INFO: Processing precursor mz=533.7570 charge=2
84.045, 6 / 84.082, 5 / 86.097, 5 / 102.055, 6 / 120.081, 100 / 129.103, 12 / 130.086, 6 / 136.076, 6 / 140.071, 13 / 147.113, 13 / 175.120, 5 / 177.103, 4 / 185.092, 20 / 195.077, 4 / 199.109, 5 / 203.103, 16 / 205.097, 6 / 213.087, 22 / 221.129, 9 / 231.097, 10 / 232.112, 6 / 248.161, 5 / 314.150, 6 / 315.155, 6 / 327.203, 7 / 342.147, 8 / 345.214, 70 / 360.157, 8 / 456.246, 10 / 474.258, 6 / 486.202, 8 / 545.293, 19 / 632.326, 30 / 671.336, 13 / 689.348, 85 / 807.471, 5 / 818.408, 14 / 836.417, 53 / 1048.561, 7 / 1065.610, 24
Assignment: ETFGSAEPTK (high, 99%)
Modifications: none
Error: +1.5 ppm
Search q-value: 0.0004
Fragment annotation:
84.05 → imm E-H2O
84.08 → imm K-NH3
102.06 → a1
120.08 → imm F
129.10 → y1-H2O
130.09 → y1-NH3
147.11 → y1
177.10 → internal FG-CO
199.11 → internal PT
203.10 → a2
205.10 → internal FG
213.09 → b2-H2O
231.10 → b2
248.16 → y2
327.20 → y3-H2O
345.21 → y3
360.16 → b3-H2O
456.25 → y4-H2O
474.26 → y4
545.29 → y5
632.33 → y6
671.34 → y7-H2O
689.35 → y7
818.41 → y8-H2O
836.42 → y8

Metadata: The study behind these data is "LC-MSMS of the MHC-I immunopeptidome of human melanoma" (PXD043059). Sample organism: Homo sapiens. Sample details: extract: MHC class I immunoprecipitated peptides. The peptides were measured without protease digestion. Analysis was carried out on orbitrap.